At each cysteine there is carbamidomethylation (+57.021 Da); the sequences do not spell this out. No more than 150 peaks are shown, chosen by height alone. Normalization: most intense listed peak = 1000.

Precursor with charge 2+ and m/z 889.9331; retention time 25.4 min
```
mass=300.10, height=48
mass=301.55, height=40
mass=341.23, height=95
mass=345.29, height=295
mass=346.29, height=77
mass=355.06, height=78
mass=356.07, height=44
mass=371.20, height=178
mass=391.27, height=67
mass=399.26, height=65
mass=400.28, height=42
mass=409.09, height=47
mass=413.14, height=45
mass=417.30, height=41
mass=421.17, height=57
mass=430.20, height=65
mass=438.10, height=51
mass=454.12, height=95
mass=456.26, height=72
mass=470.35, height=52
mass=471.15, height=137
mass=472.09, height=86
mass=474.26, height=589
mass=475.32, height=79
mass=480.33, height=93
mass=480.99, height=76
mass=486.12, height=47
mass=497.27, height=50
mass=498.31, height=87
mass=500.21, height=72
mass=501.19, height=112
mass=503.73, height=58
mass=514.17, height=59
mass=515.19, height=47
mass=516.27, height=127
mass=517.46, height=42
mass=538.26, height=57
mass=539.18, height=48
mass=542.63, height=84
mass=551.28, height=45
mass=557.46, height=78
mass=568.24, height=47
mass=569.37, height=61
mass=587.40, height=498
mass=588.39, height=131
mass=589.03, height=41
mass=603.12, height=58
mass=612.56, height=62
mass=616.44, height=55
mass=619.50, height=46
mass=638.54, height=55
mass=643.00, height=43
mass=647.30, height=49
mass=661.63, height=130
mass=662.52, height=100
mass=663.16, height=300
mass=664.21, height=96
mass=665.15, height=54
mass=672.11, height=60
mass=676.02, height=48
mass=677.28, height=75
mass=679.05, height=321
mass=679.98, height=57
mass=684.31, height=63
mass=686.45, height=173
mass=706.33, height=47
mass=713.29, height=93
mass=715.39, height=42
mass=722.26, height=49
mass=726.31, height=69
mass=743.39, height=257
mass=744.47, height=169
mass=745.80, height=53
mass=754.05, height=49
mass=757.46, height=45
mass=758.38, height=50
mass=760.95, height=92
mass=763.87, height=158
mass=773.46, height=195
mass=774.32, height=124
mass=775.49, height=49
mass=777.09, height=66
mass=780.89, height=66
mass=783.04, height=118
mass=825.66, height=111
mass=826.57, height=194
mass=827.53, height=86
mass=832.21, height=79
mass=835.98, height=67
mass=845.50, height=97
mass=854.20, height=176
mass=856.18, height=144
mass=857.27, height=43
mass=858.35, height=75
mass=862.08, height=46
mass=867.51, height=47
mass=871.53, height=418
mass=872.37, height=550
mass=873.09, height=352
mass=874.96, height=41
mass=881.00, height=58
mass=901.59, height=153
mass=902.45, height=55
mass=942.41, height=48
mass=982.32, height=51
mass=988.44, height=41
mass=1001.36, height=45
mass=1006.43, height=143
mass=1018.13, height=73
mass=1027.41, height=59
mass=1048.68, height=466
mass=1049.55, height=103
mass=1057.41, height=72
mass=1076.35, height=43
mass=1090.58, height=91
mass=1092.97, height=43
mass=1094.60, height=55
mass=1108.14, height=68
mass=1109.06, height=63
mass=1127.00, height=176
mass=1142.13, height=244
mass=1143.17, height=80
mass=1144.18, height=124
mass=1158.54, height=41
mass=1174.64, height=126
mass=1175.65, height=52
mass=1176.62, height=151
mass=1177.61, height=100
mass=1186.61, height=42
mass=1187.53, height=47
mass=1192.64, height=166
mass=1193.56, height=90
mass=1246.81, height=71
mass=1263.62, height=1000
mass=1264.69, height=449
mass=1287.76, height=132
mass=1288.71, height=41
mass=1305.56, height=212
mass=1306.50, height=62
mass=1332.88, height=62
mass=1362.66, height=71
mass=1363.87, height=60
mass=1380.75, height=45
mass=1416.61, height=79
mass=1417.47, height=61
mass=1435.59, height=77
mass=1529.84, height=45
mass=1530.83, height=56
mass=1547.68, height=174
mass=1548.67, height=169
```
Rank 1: (fo)-TESAVSQM(ox)QSVIELGR - 0.80
Neutral mass: 1777.852 Da
What each peak is: 345.29 [y3] | 399.26 [b4-H2O] | 417.30 [b4] | 456.26 [y4-H2O] | 474.26 [y4] | 475.32 [y4 M+1] | 498.31 [b5-H2O] | 516.27 [b5] | 517.46 [b5 M+1] | 569.37 [y5-H2O] | 587.40 [y5] | 588.39 [y5 M+1] | 686.45 [y6] | 713.29 [b7-H2O] | 760.95 [y14²⁺] | 773.46 [y7] | 774.32 [y7 M+1] | 825.66 [y15²⁺] | 901.59 [y8] | 902.45 [y8 M+1] | 988.44 [b9-H2O] | 1006.43 [b9] | 1048.68 [y9] | 1049.55 [y9 M+1] | 1076.35 [b10-NH3] | 1176.62 [y10] | 1177.61 [y10 M+1] | 1192.64 [b11] | 1193.56 [b11 M+1] | 1263.62 [y11] | 1264.69 [y11 M+1] | 1305.56 [b12] | 1306.50 [b12 M+1] | 1362.66 [y12] | 1416.61 [b13-H2O] | 1417.47 [b13-H2O M+1] | 1547.68 [b14] | 1548.67 [b14 M+1]

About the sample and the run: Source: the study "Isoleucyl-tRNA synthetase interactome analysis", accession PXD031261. The sample was sourced from Homo sapiens. Proteins were proteolysed with trypsin. Recorded with CID fragmentation (instrument: Orbitrap Fusion Lumos). The fragment scans are low resolution (about ±0.5 m/z).